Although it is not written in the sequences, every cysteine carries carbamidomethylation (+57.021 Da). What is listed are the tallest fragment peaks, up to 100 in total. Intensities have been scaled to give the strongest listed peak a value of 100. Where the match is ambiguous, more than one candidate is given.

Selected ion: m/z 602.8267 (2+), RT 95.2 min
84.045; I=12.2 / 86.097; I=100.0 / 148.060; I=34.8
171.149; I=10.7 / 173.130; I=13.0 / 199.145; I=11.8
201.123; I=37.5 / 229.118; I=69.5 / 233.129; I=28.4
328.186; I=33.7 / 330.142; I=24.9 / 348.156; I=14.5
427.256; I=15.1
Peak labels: 148.060: y1 +E, 229.118: b2 +VE, 328.186: b3 +V, 427.256: b4 +V, 201.123: a2, 171.149: int VV-CO, 199.145: int VV, 330.142: int PYS-H2O, 348.156: int PYS, 84.045: immonium E-H2O, 86.097: immonium L/I
Peptide call: VEVVVAPYSLE
Est. probability: 90%
Modified residues: none; Chemical formula: C56H89N11O18; Monoisotopic mass: 1203.6387 Da; Precursor error: +0.1 ppm; Intensity explained: 90%; Backbone bonds with an ion: 4 of 10; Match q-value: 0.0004; Observed mass: 1203.639 Da; Residues the ladder does not order: V1-E2, V5-L10

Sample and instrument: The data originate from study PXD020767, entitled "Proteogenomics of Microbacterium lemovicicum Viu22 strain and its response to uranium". The specimen is from Microbacterium sp. LEw-1055. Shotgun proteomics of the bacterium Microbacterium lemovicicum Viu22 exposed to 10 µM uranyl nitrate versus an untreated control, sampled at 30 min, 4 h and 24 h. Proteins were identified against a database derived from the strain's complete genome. Conditions of this sample: strain: Viu22. Enzymatic digestion was performed using trypsin. The mass spectrometer used for acquisition was Q Exactive HF.